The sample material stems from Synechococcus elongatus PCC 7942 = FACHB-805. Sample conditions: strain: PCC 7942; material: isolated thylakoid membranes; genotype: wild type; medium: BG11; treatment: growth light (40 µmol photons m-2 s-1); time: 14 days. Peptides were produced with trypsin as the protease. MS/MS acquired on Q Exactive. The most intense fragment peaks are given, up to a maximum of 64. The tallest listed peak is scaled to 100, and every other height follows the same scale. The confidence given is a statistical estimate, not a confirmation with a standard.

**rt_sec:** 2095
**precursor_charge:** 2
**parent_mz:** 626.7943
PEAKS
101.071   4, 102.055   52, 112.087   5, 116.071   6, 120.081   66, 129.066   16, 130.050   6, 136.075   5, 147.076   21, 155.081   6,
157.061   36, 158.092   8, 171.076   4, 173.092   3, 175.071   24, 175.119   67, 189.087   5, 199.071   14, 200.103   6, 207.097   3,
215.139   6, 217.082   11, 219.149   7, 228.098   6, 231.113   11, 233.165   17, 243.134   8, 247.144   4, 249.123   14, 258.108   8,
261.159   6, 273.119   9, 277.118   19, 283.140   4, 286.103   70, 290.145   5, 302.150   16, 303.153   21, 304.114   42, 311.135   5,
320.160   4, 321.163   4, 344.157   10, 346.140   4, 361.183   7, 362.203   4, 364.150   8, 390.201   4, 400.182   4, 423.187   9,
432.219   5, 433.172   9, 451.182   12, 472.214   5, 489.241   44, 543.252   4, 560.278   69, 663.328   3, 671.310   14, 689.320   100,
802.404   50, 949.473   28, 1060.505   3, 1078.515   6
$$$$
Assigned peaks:
175.119  y1
290.145  y2
361.183  y3
432.219  y4
489.241  y5
560.278  y6
689.320  y7
802.404  y8
949.473  y9
1078.515  y10
175.071  b2
304.114  b3
451.182  b4
158.092  y1-NH3
273.119  y2-NH3
344.157  y3-NH3
472.214  y5-NH3
543.252  y6-NH3
671.310  y7-H2O
1060.505  y10-H2O
157.061  b2-H2O
286.103  b3-H2O
433.172  b4-H2O
147.076  a2
423.187  a4
101.071  int(AG-CO)
129.066  int(AG)
189.087  int(SE-CO)
199.071  int(SE-H2O)
200.103  int(AGA)
215.139  int(IE-CO)
217.082  int(SE)
233.165  int(FI-CO)
243.134  int(IE)
249.123  int(EF-CO)
258.108  int(EAG)
261.159  int(FI)
277.118  int(EF)
346.140  int(SEF-H2O)
364.150  int(SEF)
390.201  int(EFI)
102.055  imm(E)
112.087  imm(R-NH3)
120.081  imm(F)
Possible identities:
1. SSEFIEAGAADR: almost certain
Mods: none
Intensity explained: 88%
Backbone bonds with an ion: 10 of 11
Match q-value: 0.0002
Protein match: Acetylglutamate kinase (argB, Q6V1L5)
Position in protein: 2-13
Precursor neutral mass: 1251.574 Da
Stretches of unproven order: none